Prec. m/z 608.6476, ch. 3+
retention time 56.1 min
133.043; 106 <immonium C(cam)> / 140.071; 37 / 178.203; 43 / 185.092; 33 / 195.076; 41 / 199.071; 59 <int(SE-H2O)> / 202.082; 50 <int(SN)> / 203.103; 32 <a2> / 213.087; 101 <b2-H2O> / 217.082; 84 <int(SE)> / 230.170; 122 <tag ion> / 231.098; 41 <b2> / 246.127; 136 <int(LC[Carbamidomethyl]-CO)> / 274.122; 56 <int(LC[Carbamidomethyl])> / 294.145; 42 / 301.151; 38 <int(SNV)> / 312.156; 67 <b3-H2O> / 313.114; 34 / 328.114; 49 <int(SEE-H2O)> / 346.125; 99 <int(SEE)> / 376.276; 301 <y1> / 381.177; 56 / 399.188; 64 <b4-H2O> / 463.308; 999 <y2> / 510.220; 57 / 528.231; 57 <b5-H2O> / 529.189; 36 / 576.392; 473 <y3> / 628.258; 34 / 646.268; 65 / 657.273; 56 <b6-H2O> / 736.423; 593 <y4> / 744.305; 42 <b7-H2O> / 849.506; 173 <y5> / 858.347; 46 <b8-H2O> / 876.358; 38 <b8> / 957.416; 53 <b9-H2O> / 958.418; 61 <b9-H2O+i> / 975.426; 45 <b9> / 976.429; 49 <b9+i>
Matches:
#1 ETVSEESNVLC[Carbamidomethyl]LSK[TMT6plex] | 99%
Modified residues: carbamidomethylation on C11 and a TMT 6/10/11-plex tag on K14; Molecular formula: C73[13C]4H131N18[15N]O29S; Monoisotopic mass: 1822.9185 Da; Intensity explained: 90%; Backbone bonds with an ion: 7 of 13; Species: Mus musculus; Measured neutral mass: 1822.921 Da

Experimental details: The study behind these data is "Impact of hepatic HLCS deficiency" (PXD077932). Origin (species): Mus musculus. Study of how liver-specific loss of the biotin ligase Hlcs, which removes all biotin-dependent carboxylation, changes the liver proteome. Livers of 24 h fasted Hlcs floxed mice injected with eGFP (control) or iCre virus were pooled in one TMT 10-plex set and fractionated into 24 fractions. Experimental condition: run type: fraction series; material: liver; genotype: Hlcs floxed; time: 24 h fasted; tmt mix: eGFP-injected control and iCre-injected Hlcs liver knockout; fraction: 20. The protease used was trypsin. Note that the data were acquired on Orbitrap Fusion Lumos with HCD fragmentation.